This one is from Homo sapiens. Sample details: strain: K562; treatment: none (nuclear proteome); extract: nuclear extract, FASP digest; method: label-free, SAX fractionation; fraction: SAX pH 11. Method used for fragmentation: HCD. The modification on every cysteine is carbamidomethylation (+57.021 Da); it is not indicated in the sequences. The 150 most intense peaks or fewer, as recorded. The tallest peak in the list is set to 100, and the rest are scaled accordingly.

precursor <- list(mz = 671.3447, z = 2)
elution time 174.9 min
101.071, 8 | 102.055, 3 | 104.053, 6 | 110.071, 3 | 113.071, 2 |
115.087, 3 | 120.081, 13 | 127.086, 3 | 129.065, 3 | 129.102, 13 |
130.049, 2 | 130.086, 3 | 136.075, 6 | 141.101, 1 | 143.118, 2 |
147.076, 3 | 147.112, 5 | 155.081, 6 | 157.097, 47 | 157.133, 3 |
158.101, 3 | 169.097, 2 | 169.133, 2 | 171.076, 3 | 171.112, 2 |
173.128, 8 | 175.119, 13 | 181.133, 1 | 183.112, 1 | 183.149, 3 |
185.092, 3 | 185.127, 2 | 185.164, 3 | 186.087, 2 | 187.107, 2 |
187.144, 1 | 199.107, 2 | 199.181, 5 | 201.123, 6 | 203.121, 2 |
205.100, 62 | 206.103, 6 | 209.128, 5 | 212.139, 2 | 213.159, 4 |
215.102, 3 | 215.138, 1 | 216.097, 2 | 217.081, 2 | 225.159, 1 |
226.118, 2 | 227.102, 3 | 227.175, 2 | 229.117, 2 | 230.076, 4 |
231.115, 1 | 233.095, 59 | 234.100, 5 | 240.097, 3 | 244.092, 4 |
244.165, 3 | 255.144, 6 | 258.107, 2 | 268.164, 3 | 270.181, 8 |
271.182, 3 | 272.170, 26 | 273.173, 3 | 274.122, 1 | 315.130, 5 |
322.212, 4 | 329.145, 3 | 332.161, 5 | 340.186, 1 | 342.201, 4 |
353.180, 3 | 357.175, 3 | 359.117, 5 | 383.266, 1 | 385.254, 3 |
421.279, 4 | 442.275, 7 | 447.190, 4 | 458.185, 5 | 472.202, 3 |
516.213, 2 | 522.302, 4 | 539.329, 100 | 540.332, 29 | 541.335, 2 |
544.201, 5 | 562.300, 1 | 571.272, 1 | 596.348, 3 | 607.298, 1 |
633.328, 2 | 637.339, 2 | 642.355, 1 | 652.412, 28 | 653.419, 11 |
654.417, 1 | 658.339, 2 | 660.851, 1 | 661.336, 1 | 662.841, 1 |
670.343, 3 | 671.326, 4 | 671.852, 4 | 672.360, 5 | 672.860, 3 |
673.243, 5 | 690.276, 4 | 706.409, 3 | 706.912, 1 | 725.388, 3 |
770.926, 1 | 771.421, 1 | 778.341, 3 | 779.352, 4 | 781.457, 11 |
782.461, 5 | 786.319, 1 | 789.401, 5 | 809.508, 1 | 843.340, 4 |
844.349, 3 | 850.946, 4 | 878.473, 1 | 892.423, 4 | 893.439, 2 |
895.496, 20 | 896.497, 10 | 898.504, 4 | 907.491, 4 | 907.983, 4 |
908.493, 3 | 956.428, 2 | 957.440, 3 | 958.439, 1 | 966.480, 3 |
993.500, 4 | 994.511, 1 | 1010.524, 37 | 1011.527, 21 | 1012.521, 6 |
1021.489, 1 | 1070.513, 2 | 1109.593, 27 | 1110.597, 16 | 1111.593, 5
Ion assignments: 539.33 -> y5, 205.10 -> a2, 233.10 -> b2, 1010.52 -> y9, 540.33 -> y5 isotope, 652.41 -> y6, 1109.59 -> y10, 272.17 -> y2, 1011.53 -> y9 isotope, 895.50 -> y8, 1110.60 -> y10 isotope, 175.12 -> y1, 781.46 -> y7, 653.42 -> y6 isotope, 896.50 -> y8 isotope, 442.28 -> y4, 255.14 -> y2-NH3, 104.05 -> M immonium, 206.10 -> a2 isotope, 155.08 -> internal-PG, 673.24 -> b6-NH3, 458.19 -> internal-VDNE, 332.16 -> b3, 359.12 -> internal-DNE, 1111.59 -> y10 2nd isotope, 234.10 -> b2 isotope, 782.46 -> y7 isotope, 544.20 -> b5-NH3, 690.28 -> b6, 993.50 -> y9-NH3, 230.08 -> internal-DN, 447.19 -> b4, 522.30 -> y5-NH3, 244.09 -> internal-NE, 127.09 -> internal-PG-CO, 329.15 -> internal-VDN, 357.18 -> internal-NEL, 268.16 -> internal-LPG, 957.44 -> b9, 102.06 -> E immonium, 472.20 -> internal-DNEL, 273.17 -> y2 isotope, 215.10 -> internal-VD, 385.25 -> y3, 541.34 -> y5 2nd isotope, 187.11 -> internal-VD-CO, 203.12 -> internal-MV-CO, 143.12 -> internal-GL-CO, 216.10 -> internal-NE-CO, 1070.51 -> b10, 171.11 -> internal-GL, 231.12 -> internal-MV, 878.47 -> y8-NH3, 340.19 -> internal-ELP, 994.51 -> y9-NH3 isotope, 654.42 -> y6 2nd isotope, 958.44 -> b9 isotope
Top hit: TMVDNELPGLPR, probability 99%
Molecular formula: C57H96N16O19S
Monoisotopic mass: 1340.6758 Da
Error: -0.7 ppm
Matched intensity: 65%
Species: Homo sapiens